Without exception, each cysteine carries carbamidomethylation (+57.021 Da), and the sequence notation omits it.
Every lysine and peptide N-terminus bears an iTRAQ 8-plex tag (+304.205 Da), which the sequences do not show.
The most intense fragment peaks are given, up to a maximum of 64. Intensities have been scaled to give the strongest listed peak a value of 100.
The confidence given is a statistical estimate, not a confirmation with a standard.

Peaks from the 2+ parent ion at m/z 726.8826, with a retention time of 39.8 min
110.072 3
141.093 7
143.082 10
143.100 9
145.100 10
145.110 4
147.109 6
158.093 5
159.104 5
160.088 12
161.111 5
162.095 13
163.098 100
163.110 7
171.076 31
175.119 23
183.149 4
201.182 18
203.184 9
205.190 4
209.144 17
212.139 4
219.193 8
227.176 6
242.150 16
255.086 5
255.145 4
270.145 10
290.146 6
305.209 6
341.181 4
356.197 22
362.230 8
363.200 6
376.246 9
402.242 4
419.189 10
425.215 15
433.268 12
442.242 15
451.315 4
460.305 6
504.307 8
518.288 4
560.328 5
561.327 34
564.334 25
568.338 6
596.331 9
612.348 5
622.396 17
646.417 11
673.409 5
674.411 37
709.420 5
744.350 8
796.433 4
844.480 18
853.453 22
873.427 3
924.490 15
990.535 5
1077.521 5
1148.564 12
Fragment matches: 175.119 -> y1 +R | 290.146 -> y2 +D | 419.189 -> y3 +E | 744.350 -> y6 +PID | 1077.521 -> y9 +GYI | 376.246 -> b1 +A | 433.268 -> b2 +G | 596.331 -> b3 +Y | 709.420 -> b4 +I | 158.093 -> y1-NH3 | 568.338 -> a3
Interpretation: AGYIPIDEDR
Match confidence: 90%
Theoretical neutral mass: 1451.7563 Da
Error: -3.9 ppm
Bonds covered: 7 of 9
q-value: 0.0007
From protein: Beta-sarcoglycan (SGCB, Q16585)
Organism: Homo sapiens
Measured neutral mass: 1451.751 Da
Residues the ladder does not order: P5-D7

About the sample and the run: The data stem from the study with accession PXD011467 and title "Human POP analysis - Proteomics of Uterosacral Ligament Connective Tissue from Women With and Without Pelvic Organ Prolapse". Biological source: Homo sapiens. Recorded for this sample: material: uterosacral ligament connective tissue. The proteins underwent trypsin digestion. Mass spectrometer used: Q Exactive.